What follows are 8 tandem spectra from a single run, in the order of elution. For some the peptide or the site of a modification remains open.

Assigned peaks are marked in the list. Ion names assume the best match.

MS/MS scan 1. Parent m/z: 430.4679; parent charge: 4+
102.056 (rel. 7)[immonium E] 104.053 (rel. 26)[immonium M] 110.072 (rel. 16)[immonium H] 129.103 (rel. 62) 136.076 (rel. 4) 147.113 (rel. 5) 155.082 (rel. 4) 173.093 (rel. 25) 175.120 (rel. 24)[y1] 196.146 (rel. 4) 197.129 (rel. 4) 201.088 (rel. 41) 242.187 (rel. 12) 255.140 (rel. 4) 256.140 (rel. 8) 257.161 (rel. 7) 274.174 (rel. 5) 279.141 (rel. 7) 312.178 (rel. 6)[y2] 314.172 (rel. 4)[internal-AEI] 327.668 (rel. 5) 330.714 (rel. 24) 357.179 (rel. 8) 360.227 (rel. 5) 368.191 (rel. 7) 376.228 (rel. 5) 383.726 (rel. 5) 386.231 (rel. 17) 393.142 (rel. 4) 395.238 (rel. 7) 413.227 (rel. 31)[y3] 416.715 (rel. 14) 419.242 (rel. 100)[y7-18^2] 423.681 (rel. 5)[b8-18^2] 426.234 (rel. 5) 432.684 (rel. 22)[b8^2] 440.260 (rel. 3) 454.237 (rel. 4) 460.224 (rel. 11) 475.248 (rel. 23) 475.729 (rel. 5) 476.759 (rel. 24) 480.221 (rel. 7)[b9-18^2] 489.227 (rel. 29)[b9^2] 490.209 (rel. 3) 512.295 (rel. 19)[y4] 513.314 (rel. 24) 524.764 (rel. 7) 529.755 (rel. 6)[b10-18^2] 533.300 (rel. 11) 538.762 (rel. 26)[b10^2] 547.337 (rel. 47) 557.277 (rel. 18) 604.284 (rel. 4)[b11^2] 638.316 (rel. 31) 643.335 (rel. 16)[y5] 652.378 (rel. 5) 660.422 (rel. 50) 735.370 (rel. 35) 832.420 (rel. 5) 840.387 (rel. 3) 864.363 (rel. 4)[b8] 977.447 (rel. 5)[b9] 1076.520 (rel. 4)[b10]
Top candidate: HT[Dehydrated]DGDRAEIVMVTHR
Probability correct: 25%
Other contenders: HTD[Dehydrated]GDRAEIVMVTHR [25%]; HTDGD[Dehydrated]RAEIVMVTHR [20%]; HTDGDRAE[Dehydrated]IVMVTHR [15%]
Positional isomers that this scan does not fully resolve.

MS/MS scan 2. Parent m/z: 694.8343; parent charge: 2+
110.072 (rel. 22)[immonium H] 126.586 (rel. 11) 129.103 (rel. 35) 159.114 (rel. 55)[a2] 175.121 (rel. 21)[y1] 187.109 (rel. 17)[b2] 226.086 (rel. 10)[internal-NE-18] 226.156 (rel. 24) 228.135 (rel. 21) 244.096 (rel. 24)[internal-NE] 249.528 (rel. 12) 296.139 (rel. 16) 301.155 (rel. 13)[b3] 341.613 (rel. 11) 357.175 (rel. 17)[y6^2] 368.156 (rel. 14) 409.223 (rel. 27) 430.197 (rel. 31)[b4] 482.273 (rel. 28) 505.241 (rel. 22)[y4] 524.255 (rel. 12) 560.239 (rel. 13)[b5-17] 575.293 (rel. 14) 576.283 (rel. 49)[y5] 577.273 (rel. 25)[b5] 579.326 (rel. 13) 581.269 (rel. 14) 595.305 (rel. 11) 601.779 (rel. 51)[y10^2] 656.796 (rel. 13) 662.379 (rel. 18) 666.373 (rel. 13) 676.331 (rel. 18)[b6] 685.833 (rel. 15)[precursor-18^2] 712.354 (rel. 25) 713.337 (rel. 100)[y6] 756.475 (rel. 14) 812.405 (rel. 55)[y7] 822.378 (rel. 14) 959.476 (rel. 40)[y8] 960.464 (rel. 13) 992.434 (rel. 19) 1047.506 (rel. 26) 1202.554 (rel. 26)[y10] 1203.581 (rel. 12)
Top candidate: SVNEFVHANSQ[Deamidated]R
Probability correct: 65%
Other contenders: SVNEFVHAN[Deamidated]SQR [30%]
Positional isomers that this scan does not fully resolve.

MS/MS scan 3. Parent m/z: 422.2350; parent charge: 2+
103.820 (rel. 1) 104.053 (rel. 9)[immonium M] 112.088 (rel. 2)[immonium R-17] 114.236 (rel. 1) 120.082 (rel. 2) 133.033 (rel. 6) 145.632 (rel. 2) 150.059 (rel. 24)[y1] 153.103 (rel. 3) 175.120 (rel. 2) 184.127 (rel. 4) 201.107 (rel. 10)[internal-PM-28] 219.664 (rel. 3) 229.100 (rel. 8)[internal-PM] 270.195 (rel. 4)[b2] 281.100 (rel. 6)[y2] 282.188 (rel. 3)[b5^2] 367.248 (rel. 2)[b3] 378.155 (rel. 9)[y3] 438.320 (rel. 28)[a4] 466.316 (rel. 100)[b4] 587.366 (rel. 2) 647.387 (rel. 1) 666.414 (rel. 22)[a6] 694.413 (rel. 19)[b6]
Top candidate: RLPVPMM
Probability correct: 98%
Formula: C37H66N10O8S2
Calculated mass: 842.4507 Da

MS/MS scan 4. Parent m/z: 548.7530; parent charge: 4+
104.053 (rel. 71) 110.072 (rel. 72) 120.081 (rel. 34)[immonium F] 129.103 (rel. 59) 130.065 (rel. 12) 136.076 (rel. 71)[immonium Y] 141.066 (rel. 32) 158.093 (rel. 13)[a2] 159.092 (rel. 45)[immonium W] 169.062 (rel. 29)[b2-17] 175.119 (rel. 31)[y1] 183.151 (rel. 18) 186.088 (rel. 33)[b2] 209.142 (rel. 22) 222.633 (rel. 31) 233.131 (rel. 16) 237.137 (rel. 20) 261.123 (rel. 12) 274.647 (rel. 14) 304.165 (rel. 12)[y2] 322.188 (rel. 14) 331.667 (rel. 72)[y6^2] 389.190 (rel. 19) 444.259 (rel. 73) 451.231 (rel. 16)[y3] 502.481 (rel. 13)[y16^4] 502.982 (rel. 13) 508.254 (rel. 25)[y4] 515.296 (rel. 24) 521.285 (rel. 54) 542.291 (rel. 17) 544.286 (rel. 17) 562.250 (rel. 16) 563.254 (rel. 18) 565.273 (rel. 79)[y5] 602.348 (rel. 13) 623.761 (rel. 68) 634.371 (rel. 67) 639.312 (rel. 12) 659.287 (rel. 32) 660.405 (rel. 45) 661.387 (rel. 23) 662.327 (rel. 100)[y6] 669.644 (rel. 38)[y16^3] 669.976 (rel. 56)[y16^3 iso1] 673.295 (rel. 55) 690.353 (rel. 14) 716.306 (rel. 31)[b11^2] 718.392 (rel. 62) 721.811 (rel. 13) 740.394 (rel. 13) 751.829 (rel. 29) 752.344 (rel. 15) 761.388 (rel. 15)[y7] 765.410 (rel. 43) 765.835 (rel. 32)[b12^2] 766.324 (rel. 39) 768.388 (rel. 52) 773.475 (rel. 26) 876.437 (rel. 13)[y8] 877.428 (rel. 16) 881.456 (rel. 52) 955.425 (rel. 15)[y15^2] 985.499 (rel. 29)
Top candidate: ANPYIFWKEEDVPGGFER with a potassium ion in place of a proton (+37.956 Da) (unlocalised)
Probability correct: 90%

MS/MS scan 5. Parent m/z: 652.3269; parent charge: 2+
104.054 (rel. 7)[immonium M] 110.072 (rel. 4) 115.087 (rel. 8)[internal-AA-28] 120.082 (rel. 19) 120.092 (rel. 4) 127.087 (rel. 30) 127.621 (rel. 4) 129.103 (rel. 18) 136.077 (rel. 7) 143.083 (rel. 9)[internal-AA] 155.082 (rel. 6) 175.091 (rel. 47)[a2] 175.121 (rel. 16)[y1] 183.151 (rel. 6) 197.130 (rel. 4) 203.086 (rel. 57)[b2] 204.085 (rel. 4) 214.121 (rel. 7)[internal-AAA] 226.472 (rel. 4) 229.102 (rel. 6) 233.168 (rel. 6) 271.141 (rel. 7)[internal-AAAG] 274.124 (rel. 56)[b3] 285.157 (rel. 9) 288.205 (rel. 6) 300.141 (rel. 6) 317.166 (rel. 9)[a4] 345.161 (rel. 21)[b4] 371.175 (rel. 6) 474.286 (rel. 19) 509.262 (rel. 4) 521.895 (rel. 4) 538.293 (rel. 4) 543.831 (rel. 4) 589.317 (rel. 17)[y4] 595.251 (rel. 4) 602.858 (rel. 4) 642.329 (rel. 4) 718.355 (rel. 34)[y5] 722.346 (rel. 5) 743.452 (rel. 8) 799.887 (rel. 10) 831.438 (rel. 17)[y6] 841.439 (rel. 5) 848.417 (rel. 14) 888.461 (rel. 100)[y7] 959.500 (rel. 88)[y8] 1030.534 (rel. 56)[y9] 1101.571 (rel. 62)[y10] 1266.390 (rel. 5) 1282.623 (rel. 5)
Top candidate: AMAAAGLED[Methyl]WVR
Probability correct: 35%
Other contenders: AMAAAGLEDWVR[Methyl] [20%]; anything else [45%]
Positional isomers that this scan does not fully resolve.

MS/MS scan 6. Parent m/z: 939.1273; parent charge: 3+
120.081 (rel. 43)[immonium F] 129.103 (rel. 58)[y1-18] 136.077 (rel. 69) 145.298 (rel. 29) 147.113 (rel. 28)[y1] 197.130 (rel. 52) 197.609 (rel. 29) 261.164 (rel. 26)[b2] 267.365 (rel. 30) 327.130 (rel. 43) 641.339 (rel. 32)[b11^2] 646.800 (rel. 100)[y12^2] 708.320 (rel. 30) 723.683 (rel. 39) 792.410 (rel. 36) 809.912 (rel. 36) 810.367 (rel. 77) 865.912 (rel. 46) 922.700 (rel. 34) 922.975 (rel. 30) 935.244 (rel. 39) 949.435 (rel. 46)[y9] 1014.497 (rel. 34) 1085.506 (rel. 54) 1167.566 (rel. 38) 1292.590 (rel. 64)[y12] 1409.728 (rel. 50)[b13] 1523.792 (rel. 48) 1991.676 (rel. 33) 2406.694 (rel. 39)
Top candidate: FLDEIGVHQIEAGIPVM[Oxidation]GGDEMEAIK as its M+1 isotope
Probability correct: 40%
Other contenders: FLDEIGVHQ[Deamidated]IEAGIPVM[Oxidation]GGDEMEAIK [15%]; anything else [45%]
The 1 Da shift has two readings: isotope or deamidation.

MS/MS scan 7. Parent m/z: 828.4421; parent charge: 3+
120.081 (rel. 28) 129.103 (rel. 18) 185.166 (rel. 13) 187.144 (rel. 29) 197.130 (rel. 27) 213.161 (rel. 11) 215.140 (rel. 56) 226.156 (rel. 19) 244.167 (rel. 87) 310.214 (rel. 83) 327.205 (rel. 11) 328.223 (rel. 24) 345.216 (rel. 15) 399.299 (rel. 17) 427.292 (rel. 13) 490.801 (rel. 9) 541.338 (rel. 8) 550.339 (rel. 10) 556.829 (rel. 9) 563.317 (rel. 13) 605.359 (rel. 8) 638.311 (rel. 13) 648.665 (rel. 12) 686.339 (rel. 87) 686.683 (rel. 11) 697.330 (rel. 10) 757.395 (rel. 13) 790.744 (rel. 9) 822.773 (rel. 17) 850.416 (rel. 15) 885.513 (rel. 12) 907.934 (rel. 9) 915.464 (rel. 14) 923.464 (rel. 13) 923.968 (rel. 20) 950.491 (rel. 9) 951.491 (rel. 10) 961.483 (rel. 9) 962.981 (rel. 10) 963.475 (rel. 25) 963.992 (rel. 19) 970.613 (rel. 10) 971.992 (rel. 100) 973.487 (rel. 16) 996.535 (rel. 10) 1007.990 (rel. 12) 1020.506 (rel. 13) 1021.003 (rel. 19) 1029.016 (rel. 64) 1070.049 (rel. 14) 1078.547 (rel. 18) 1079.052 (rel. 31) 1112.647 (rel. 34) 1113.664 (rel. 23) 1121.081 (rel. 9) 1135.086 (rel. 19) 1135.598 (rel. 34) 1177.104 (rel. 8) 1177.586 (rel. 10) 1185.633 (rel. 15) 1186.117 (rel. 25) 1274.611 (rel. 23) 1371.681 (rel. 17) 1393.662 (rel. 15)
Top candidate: unassigned

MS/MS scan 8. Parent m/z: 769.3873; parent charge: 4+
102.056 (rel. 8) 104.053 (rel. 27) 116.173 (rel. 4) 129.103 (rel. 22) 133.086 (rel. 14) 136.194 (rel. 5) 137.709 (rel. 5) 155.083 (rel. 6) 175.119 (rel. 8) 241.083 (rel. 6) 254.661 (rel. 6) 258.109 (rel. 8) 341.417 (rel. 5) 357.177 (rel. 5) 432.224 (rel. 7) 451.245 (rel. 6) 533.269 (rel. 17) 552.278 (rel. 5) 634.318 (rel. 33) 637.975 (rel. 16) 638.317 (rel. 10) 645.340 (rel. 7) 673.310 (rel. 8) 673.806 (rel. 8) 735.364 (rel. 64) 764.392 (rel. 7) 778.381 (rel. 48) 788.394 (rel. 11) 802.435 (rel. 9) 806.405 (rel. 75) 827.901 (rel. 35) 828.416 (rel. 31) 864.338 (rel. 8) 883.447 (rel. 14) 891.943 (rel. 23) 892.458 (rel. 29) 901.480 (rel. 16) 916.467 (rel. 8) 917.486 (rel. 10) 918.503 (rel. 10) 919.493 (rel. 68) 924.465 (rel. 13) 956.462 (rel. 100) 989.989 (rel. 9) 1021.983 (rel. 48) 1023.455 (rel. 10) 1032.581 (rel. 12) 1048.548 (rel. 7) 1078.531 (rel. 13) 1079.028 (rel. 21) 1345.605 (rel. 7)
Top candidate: no confident match

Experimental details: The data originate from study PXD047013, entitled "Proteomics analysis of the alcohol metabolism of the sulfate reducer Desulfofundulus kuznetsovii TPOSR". Species of origin: Desulfofundulus sp. TPOSR. Recorded for this sample: strain: TPOSR (DSM 110707); genome: GCF_011393055.1; material: cells; treatment: lactate (20 mM) as electron donor; time: mid-exponential phase. Proteolysis: trypsin. Fragmentation: HCD; instrument: Orbitrap Exploris 480.